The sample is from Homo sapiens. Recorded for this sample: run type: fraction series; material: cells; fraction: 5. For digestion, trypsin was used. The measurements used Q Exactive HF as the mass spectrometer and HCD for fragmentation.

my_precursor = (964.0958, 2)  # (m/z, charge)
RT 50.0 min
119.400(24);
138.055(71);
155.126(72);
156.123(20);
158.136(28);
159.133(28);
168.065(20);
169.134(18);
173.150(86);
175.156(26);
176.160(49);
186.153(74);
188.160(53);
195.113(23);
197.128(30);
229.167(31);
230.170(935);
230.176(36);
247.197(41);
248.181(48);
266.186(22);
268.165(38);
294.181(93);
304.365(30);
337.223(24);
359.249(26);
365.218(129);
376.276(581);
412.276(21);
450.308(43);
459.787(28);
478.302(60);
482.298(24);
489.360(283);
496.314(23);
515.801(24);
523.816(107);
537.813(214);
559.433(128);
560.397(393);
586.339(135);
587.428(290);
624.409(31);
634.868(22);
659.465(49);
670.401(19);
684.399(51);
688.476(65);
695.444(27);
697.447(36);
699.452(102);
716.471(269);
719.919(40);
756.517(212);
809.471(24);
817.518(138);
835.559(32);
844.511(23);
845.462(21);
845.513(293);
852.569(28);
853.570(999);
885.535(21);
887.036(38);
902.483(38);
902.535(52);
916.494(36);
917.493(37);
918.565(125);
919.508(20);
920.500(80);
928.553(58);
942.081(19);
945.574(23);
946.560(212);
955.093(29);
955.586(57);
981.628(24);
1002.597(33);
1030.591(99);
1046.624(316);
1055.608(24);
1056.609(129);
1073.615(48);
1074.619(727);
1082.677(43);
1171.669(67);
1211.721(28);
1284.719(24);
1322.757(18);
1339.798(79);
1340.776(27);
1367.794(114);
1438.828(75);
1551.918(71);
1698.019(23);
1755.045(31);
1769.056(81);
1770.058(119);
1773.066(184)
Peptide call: [TMT6plex]-K[TMT6plex]EETQPPVALK[TMT6plex]
Match probability: 99%
Modifications: a TMT 6/10/11-plex tag on the N-terminus, a TMT 6/10/11-plex tag on K1 and a TMT 6/10/11-plex tag on K11 | Calculated monoisotopic mass: 1926.1758 Da | Error: +0.6 ppm | Bonds covered: 10 of 10 | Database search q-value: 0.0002 | Protein: SERPINE1 mRNA-binding protein 1 (SERBP1, Q8NC51) | Taxon: Homo sapiens | Precursor neutral mass: 1926.177 Da
Peaks accounted for:
853.570 → y6
230.170 → intact tag
1074.619 → b5
376.276 → y1
560.397 → y3
1046.624 → a5
845.513 → b3
587.428 → b1
489.360 → y2
716.471 → b2
537.813 → b5++
946.560 → b4
756.517 → y5
817.518 → a3
586.339 → b6++
1056.609 → b5-H2O
365.218 → int PPVA
559.433 → a1
918.565 → a4
1367.794 → b8
294.181 → int PPV
1339.798 → a8
1438.828 → b9
1551.918 → b10
1171.669 → b6
688.476 → a2
478.302 → int PPVAL
928.553 → b4-H2O
955.586 → parent-NH3++
684.399 → b8++
659.465 → y4
1082.677 → y8
719.919 → b9++
268.165 → int PVA
197.128 → int PV
955.093 → parent-H2O++
1211.721 → y9
359.249 → y1-NH3
981.628 → y7
195.113 → int PP
634.868 → b7++
169.134 → int PV-CO
1322.757 → y10-H2O